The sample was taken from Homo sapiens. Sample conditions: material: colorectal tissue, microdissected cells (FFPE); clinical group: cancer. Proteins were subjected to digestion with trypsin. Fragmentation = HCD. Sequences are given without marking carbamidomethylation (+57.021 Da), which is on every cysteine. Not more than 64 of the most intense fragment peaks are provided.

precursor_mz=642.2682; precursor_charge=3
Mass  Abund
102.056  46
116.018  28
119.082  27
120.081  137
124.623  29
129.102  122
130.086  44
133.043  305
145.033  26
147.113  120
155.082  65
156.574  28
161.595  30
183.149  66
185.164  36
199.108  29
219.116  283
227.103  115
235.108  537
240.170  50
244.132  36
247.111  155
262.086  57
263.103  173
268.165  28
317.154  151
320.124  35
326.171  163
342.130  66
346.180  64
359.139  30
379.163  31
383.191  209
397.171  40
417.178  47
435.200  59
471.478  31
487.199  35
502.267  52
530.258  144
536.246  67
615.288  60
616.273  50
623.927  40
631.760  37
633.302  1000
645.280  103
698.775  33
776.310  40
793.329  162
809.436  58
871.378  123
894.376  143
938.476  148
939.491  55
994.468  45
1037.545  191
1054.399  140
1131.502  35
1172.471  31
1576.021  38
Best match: DFGPIDPECTCPTCQK
Confidence: high, 99%
Lower-ranked matches: none close
Mods: only the fixed ones; Share of listed intensity explained: 74%; Source protein: Queuine tRNA-ribosyltransferase catalytic subunit 1 (QTRT1, Q9BXR0); Location: 309-324; Organism: Homo sapiens; Measured neutral mass: 1923.783 Da
Peak identities: 102.056 Imm-E; 120.081 Imm-F; 129.102 y1-H2O; 130.086 y1-NH3; 133.043 Imm-C(cam); 147.113 y1; 155.082 int GP; 199.108 int PT; 227.103 int PE; 235.108 a2; 262.086 int CT; 263.103 b2; 268.165 int GPI; 317.154 y5²⁺; 320.124 b3; 326.171 int PID; 342.130 int DPE; 359.139 int TCP; 383.191 int GPID; 397.171 y6²⁺; 417.178 b4; 435.200 y3; 502.267 a5; 530.258 b5; 536.246 y4; 615.288 y5-H2O; 616.273 y5-NH3; 631.760 y10-H2O²⁺; 633.302 y5; 645.280 b6; 776.310 y6-NH3; 793.329 y6; 871.378 b8; 894.376 y7; 1054.399 y8